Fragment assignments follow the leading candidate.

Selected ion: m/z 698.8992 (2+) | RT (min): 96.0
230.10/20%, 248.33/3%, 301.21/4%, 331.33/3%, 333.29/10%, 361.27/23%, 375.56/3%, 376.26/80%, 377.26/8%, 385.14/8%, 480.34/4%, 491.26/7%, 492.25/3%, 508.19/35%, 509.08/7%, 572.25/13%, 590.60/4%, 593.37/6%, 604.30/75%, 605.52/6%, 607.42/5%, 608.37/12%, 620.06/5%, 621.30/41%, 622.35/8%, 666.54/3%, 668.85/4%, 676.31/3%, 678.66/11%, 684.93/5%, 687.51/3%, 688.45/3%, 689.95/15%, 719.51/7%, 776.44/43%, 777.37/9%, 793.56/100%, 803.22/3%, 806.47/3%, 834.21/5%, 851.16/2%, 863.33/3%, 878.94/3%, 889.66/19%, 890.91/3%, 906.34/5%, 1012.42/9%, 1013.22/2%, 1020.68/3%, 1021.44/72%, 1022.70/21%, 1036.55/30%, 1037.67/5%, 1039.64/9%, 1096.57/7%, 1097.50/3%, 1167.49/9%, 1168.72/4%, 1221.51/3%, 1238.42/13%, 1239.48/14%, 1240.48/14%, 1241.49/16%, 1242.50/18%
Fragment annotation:
333.29: a1
361.27: b1
376.26: y1
377.26: y1 isotope
480.34: a2
491.26: y2
508.19: b2
509.08: b2 isotope
593.37: a3
604.30: y3
621.30: b3
622.35: b3 isotope
689.95: precursor-H2O++
719.51: y4
776.44: y5
777.37: y5 isotope
793.56: b5
889.66: y6
906.34: b6
1021.44: b7
1036.55: y7
1037.67: y7 isotope
Shortlist: {"(tmt)-MFIGDLDK(tmt)": "99%"}
Mods: a TMT 6/10/11-plex tag on the N-terminus and a TMT 6/10/11-plex tag on K8
Molecular formula: C58[13C]8H107N11[15N]2O17S
Precursor mass error: +0.1 ppm
Explained intensity: 68%
Order not shown by the fragments: none

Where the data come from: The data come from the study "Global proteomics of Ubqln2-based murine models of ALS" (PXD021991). Species in the dataset: Homo sapiens and Mus musculus. Experimental condition: material: hippocampus; tmt channels: Ubqln2 knockout and wild type littermates mixed; method: TMT10-plex SPS-MS3, Orbitrap Fusion; fraction: 2. The sample was digested using trypsin. Fragmentation = CID. Low-resolution MS/MS; allow 0.5 m/z on fragment masses.